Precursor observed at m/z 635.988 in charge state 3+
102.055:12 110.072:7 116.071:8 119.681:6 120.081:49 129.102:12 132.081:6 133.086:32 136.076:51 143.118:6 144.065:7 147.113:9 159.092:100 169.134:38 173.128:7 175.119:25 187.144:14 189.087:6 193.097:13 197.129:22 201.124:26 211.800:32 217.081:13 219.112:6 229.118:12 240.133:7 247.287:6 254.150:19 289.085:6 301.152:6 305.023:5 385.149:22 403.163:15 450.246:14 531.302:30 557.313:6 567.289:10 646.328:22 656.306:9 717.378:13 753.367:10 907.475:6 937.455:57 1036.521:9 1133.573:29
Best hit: DTWIGTVPVGYADGWLR, probability 99%
Elemental formula: C89H128N22O25
Calculated monoisotopic mass: 1904.9421 Da
Backbone bonds with an ion: 9 of 16
Source protein: Alanine racemase 1 (alr1, P10725)
Protein's organism: Bacillus subtilis
Observed mass: 1904.942 Da
Peak annotations:
| m/z | ion |
|---|---|
| 136.08 | Imm-Y |
| 159.09 | Imm-W |
| 169.13 | internal VP-CO |
| 173.13 | internal TV-CO |
| 175.12 | y1 |
| 189.09 | a2 |
| 197.13 | internal VP |
| 201.12 | internal TV |
| 217.08 | b2 |
| 254.15 | internal PVG |
| 385.15 | b3-H2O |
| 403.16 | b3 |
| 531.30 | y4 |
| 567.29 | y10 2+ |
| 646.33 | y5 |
| 656.31 | b6-H2O |
| 717.38 | y6 |
| 937.46 | y8 |
| 1036.52 | y9 |
| 1133.57 | y10 |

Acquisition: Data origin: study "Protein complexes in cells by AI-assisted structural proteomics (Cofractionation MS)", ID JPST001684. Material from Bacillus subtilis subsp. subtilis str. 168 was analysed. enzyme=trypsin. Data were collected on Q Exactive.